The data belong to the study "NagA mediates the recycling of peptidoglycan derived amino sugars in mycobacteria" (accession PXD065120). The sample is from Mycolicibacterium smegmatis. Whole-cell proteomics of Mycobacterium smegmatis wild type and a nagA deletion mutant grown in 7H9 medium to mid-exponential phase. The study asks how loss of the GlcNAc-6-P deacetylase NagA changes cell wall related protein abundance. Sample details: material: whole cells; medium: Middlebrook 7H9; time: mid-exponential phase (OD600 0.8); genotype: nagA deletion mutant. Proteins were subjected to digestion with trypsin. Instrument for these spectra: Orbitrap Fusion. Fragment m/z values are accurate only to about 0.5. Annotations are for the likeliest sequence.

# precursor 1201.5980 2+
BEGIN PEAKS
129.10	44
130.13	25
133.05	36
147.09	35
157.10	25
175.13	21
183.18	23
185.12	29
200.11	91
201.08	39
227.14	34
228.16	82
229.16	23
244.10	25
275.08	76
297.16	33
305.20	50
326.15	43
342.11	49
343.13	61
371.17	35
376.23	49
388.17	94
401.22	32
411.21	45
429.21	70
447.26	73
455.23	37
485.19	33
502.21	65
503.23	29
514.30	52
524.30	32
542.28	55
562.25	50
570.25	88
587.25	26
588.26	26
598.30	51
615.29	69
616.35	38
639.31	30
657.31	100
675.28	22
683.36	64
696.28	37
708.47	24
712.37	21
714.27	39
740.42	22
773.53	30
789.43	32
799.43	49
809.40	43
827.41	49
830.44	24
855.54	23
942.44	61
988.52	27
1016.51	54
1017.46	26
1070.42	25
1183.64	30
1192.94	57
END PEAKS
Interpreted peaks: 147.09 -> y1 +K; 305.20 -> y3 +GT; 376.23 -> y4 +A; 447.26 -> y5 +A; 562.25 -> y6 +D; 675.28 -> y7 +I; 789.43 -> y8 +N; 343.13 -> b2 +WR; 683.36 -> b5 +PQD; 830.44 -> b6 +F; 1016.51 -> b7 +W; 708.47 -> b11(2+); 129.10 -> y1-H2O; 326.15 -> b2-NH3; 855.54 -> b14-H2O(2+); 988.52 -> a7; 1192.94 -> prec-H2O(2+); 1017.46 -> b7 iso1
Best match: WRPQDFWPSNTVVNIDAAGTK
Chance of being right: 99%
Mass error: -0.0 ppm
Share of listed intensity explained: 27%
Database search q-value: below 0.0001
Observed mass: 2401.181 Da